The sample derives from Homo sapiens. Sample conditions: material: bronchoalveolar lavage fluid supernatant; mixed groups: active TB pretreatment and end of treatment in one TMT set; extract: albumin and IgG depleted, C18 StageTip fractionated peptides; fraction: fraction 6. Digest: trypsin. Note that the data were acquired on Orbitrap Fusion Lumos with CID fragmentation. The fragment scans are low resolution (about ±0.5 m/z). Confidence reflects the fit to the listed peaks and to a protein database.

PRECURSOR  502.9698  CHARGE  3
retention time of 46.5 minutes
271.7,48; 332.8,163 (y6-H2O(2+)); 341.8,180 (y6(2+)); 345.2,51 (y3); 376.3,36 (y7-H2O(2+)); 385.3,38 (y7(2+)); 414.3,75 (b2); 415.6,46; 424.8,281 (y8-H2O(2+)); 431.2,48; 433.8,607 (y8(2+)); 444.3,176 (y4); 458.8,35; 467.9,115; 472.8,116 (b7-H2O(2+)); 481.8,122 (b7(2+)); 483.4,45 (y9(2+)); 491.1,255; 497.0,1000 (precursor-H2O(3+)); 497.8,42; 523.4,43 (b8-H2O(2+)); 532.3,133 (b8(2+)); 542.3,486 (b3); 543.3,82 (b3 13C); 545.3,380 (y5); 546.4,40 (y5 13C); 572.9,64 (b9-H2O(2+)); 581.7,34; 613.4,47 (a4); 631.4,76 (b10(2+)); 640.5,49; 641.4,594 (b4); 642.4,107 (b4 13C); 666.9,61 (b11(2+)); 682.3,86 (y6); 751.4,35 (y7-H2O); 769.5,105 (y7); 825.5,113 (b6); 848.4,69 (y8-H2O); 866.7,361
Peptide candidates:
- [TMT6plex]-LAQVPSHTVVAR - secure, 99%
Molecular formula: C64[13C]4H116N19[15N]O18 | Calculated monoisotopic mass: 1505.8881 Da | Backbone bonds with an ion: 10 of 11 | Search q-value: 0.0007 | Protein's organism: Homo sapiens | Order taken from the database: L1-A2